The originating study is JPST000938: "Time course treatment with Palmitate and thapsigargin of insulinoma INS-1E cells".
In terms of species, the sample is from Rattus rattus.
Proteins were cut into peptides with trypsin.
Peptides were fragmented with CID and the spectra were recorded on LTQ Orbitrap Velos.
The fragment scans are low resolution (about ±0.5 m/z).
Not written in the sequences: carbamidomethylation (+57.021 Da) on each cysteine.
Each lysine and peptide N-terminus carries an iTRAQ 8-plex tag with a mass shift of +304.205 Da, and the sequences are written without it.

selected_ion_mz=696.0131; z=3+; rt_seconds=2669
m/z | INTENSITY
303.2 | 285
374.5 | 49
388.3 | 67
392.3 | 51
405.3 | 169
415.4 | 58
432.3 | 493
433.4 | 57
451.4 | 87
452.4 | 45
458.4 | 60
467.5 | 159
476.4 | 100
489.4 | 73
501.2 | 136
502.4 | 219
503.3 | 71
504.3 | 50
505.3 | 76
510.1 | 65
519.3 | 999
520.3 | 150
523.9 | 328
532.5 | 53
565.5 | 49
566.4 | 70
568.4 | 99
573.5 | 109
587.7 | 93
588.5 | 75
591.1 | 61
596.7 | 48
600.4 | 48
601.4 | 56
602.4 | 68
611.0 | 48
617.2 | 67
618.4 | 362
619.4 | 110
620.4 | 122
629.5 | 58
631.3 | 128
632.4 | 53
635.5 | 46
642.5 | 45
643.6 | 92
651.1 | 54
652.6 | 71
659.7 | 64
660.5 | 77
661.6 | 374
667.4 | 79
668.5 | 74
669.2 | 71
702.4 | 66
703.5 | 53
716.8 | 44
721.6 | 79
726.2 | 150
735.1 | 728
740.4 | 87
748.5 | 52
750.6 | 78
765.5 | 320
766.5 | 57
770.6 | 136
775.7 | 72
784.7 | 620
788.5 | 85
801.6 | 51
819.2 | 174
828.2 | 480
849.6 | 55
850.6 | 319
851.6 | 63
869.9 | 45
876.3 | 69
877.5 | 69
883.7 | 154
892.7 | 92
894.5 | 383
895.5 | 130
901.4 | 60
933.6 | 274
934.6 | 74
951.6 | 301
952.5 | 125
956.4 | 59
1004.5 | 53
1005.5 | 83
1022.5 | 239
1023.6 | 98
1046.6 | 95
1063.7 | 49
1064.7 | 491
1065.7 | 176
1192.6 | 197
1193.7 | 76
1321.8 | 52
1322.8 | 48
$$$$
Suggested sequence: SLDTETLQEM[+15.9949]VSEQR
Estimated probability: 99%
Modified residues: oxidation on M10
Elemental formula: C78[13C]7H144N23[15N]O34S
Monoisotopic mass: 2085.0203 Da
Mass error: -1.3 ppm
Explained intensity: 71%
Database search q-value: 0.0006
Observed mass: 2085.017 Da
Peak labels: 303.2 y2, 392.3 b1, 432.3 y3, 433.4 y3 M+1, 476.4 b6++, 519.3 y4, 520.3 y4 M+1, 523.9 b7-H2O++, 568.4 y9++, 600.4 y5-H2O, 601.4 y5-NH3, 602.4 b3-H2O, 618.4 y5, 619.4 y5 M+1, 620.4 b3, 661.6 b9++, 721.6 b4, 726.2 b10-H2O++, 735.1 b10++, 765.5 y6, 766.5 y6 M+1, 784.7 b11++, 819.2 b12-H2O++, 828.2 b12++, 850.6 b5, 851.6 b5 M+1, 883.7 b13-H2O++, 892.7 b13++, 894.5 y7, 895.5 y7 M+1, 933.6 b6-H2O, 934.6 b6-H2O M+1, 951.6 b6, 952.5 b6 M+1, 1004.5 y8-H2O, 1005.5 y8-NH3, 1022.5 y8, 1023.6 y8 M+1, 1046.6 b7-H2O, 1064.7 b7, 1065.7 b7 M+1, 1192.6 b8, 1193.7 b8 M+1, 1321.8 b9, 1322.8 b9 M+1